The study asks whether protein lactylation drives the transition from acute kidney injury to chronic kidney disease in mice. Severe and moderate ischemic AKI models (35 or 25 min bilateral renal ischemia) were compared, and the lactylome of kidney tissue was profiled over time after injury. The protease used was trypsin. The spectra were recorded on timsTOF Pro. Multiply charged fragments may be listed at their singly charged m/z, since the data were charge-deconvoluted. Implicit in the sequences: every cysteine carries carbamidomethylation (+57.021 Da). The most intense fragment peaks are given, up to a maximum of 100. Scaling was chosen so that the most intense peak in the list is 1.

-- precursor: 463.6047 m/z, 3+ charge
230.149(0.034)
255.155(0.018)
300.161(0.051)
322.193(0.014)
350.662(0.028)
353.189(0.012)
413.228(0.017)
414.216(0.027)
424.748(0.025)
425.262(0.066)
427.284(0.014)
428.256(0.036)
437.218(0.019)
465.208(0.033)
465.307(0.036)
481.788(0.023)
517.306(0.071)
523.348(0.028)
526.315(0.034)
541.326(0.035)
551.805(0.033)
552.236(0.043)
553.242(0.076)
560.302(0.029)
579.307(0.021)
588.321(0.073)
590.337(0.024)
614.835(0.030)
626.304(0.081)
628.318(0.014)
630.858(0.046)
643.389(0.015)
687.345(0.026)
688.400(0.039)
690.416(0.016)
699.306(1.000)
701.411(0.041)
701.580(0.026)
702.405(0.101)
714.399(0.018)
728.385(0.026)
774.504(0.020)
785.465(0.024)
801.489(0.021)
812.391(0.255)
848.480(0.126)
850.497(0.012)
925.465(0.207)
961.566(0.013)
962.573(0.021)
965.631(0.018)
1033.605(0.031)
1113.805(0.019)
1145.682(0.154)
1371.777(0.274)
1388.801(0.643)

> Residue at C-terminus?
Arginine [R].

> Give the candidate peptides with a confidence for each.
KDLAIFLYHLR - 0.99

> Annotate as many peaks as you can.
y3 +HLR	425.262
y4 +Y	588.321
y5 +L	701.411
y6 +F	848.480
y6^2	424.748
y7 +I	961.566
y9 +LA	1145.682
y10^2 +D	630.858
b4	428.256
b5 +I	541.326
b6 +F	688.400
b7 +L	801.489
parent	1388.801